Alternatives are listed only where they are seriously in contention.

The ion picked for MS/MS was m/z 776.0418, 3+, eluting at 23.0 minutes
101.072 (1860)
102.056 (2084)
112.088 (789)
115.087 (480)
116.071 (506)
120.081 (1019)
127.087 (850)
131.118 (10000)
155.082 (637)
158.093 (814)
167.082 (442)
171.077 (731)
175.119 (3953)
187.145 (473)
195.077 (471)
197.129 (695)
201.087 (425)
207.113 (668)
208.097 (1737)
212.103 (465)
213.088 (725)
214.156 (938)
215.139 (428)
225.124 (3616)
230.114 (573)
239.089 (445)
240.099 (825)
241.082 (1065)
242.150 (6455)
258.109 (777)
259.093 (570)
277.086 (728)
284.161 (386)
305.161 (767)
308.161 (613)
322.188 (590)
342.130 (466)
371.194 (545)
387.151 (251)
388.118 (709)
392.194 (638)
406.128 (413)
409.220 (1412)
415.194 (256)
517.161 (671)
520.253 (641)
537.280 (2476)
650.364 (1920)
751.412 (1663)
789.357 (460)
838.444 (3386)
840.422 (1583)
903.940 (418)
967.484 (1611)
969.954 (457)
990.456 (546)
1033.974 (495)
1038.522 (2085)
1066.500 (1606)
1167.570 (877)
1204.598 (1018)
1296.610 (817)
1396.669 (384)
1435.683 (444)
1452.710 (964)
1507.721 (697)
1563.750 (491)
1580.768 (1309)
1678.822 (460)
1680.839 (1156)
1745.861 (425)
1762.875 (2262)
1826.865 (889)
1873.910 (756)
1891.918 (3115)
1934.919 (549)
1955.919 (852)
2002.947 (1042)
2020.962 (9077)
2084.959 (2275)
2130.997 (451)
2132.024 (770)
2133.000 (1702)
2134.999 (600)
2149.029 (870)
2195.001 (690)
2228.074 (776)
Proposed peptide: LQEEM[Oxidation]VQREEAESTLQSFR
Confidence: confident
Formula: C96H156N28O37S
Calculated monoisotopic mass: 2325.0907 Da
Precursor mass error: +5.5 ppm
Share of listed intensity explained: 69%
Backbone bonds with an ion: 17 of 18
Neutral mass: 2325.104 Da
Order taken from the database: L1-Q2
Marked peaks: imm Q 101.072; imm E 102.056; imm R-NH3 112.088; imm F 120.081; y1-NH3 158.093; y1 175.119; int. TL-CO 187.145; int. TL-H2O 197.129; int. EA 201.087; a2 214.156; int. TL 215.139; b2-NH3 225.124; int. QE-CO 230.114; int. QE-H2O 240.099; int. EE-H2O 241.082; b2 242.150; int. QE 258.109; int. EE 259.093; int. EM[Oxidation] 277.086; y2-NH3 305.161; y2 322.188; b3 371.194; int. QEE 387.151; int. EEM[Oxidation]-H2O 388.118; y3-NH3 392.194; int. EEM[Oxidation] 406.128; y3 409.220; int. REE 415.194; y4-NH3 520.253; y4 537.280; y5 650.364; y6 751.412; y7 838.444; y14^2 840.422; y8 967.484; y16-NH3^2 969.954; y17-H2O^2 1033.974; y9 1038.522; y10 1167.570; y11 1296.610; y12-NH3 1435.683; y12 1452.710; y13-NH3 1563.750; y13 1580.768; y15-CH4SO 1762.875; y15 1826.865; y16-CH4SO 1891.918; y16 1955.919; y17-CH4SO 2020.962; y17 2084.959; y18-CH4SO 2149.029; y18-H2O 2195.001

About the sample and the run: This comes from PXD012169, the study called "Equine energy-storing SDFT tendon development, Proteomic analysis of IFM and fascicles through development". Species of origin: Equus caballus. Experimental condition: material: superficial digital flexor tendon interfascicular matrix; time: foetus (6-9 months gestation). Proteins were proteolysed with trypsin. Measured on Q Exactive.